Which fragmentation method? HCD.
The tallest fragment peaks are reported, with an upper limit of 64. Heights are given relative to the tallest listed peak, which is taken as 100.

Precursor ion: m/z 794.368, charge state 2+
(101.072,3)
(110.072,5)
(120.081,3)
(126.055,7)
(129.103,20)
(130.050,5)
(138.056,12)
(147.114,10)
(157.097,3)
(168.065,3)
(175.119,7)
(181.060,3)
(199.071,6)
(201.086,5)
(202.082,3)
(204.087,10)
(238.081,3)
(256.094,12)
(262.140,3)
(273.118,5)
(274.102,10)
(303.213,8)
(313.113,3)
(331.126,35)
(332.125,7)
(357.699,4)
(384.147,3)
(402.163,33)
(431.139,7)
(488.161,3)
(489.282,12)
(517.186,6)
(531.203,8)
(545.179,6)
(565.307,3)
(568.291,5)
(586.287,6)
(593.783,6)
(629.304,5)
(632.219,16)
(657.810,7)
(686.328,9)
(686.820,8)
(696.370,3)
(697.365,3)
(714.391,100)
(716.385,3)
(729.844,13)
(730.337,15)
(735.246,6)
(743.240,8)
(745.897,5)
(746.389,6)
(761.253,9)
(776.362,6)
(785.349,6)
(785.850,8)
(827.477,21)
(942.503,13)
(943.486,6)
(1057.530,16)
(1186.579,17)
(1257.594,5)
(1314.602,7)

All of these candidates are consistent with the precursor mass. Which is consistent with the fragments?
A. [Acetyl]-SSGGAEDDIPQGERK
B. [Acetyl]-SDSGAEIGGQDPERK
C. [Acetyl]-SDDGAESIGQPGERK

Select A ([Acetyl]-SSGGAEDDIPQGERK). The matched b and y ions number 21 for A, 4 for B and 7 for C.

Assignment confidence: high
Labelled peaks:
| m/z | ion |
|---|---|
| 101.07 | immonium Q |
| 129.10 | y1-H2O |
| 130.05 | b1 |
| 147.11 | y1 |
| 199.07 | b2-H2O |
| 201.09 | int(AE) |
| 202.08 | int(SGG) |
| 256.09 | b3-H2O |
| 273.12 | int(SGGA) |
| 274.10 | b3 |
| 303.21 | y2 |
| 313.11 | b4-H2O |
| 331.13 | b4 |
| 384.15 | b5-H2O |
| 402.16 | b5 |
| 431.14 | int(AEDD) |
| 489.28 | y4 |
| 531.20 | b6 |
| 593.78 | y10²⁺ |
| 629.30 | y11²⁺ |
| 657.81 | y12²⁺ |
| 686.33 | y13²⁺ |
| 696.37 | y6-H2O |
| 697.37 | y6-NH3 |
| 714.39 | y6 |
| 729.84 | y14²⁺ |
| 743.24 | b8-H2O |
| 761.25 | b8 |
| 785.35 | parent-H2O²⁺ |
| 785.85 | parent-NH3²⁺ |
| 827.48 | y7 |
| 942.50 | y8 |
| 1057.53 | y9 |
| 1186.58 | y10 |
| 1257.59 | y11 |
| 1314.60 | y12 |